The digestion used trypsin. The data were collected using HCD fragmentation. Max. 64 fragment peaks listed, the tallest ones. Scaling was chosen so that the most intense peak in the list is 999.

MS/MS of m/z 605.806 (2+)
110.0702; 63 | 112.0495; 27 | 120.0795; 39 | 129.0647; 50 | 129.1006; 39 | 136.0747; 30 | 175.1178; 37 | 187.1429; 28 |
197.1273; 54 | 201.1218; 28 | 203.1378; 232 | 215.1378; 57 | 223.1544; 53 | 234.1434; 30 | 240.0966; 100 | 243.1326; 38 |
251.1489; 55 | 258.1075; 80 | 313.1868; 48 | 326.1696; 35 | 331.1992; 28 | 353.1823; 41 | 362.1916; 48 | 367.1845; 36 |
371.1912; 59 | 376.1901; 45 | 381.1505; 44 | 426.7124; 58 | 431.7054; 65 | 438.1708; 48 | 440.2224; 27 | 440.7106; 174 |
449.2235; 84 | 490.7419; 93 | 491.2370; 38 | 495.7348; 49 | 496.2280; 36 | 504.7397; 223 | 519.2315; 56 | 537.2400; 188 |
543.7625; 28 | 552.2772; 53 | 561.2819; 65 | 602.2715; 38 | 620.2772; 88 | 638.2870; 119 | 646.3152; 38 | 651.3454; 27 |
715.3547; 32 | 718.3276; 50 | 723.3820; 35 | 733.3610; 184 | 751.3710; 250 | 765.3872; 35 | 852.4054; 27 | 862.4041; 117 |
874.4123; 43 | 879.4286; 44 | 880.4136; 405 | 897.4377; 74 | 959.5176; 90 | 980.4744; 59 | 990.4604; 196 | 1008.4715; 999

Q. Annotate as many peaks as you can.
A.
imm. H 110.0702
internal TL-CO 187.1429
internal TL-H2O 197.1273
internal VT 201.1218
y2+ 203.1378
internal TL 215.1378
internal EQ-H2O 240.0966
internal LE 243.1326
internal EQ 258.1075
y3-H2O+ 313.1868
y3+ 331.1992
internal LEQ-H2O 353.1823
b7-H2O++ 367.1845
internal LEQ 371.1912
b7++ 376.1901
b3+ 381.1505
b8-H2O++ 431.7054
b4+ 438.1708
b8++ 440.7106
b9-H2O++ 495.7348
b9-NH3++ 496.2280
b9++ 504.7397
b5-H2O+ 519.2315
b5+ 537.2400
b10-H2O++ 552.2772
b10++ 561.2819
b6-H2O+ 620.2772
b6+ 638.2870
b7-H2O+ 733.3610
b7+ 751.3710
b8-H2O+ 862.4041
b8+ 880.4136
a9+ 980.4744
b9-H2O+ 990.4604
b9+ 1008.4715

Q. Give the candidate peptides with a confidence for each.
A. {"ENHGVTLEQIA": "99%"}

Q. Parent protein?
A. Eukaryotic translation initiation factor 3 subunit E (FGENESH: predicted gene_5.312, A0A0K3CI66, Rhodotorula toruloides), residues 922 to 932; it is shared, with other genes numbering 1.